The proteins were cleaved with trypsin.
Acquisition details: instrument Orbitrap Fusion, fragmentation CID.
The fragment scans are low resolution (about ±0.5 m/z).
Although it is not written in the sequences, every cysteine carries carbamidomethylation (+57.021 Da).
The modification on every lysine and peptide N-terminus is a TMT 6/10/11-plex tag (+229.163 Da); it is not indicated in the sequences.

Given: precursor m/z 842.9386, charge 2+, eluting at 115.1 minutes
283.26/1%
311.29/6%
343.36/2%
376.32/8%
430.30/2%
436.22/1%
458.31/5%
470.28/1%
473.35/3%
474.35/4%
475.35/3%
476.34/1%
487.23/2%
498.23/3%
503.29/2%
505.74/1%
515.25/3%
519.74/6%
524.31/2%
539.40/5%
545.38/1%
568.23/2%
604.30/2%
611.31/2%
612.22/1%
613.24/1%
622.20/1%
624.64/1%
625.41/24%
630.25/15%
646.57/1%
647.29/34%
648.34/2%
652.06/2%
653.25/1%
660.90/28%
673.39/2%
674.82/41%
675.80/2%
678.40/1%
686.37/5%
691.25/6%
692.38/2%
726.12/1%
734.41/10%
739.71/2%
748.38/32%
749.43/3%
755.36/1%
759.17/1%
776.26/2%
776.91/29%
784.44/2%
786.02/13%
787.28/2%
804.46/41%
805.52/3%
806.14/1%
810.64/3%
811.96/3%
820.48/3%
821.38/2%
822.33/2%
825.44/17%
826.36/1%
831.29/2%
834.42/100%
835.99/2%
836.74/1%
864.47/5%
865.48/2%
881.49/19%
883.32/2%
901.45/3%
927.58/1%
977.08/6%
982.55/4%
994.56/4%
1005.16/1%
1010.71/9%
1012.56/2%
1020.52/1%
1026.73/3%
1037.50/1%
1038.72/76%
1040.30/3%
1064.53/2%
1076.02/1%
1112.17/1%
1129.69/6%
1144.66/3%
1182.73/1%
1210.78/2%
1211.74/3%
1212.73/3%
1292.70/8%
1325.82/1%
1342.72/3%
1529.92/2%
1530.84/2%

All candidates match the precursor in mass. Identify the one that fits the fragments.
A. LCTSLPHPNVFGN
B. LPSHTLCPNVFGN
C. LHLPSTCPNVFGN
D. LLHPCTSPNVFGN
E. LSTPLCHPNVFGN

A, i.e. LCTSLPHPNVFGN.

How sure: 99%
Explained peaks: 503.29 [b2], 625.41 [b9²⁺], 630.25 [y6-NH3], 647.29 [y6], 648.34 [y6 isotope], 673.39 [b4-H2O], 674.82 [b10²⁺], 691.25 [b4], 692.38 [b4 isotope], 748.38 [b11²⁺], 776.91 [b12²⁺], 804.46 [b5], 805.52 [b5 isotope], 834.42 [p-H2O²⁺], 864.47 [y8-NH3], 865.48 [y8-NH3 isotope], 881.49 [y8], 901.45 [b6], 994.56 [y9], 1010.71 [a7], 1038.72 [b7], 1064.53 [y10-NH3], 1342.72 [y12]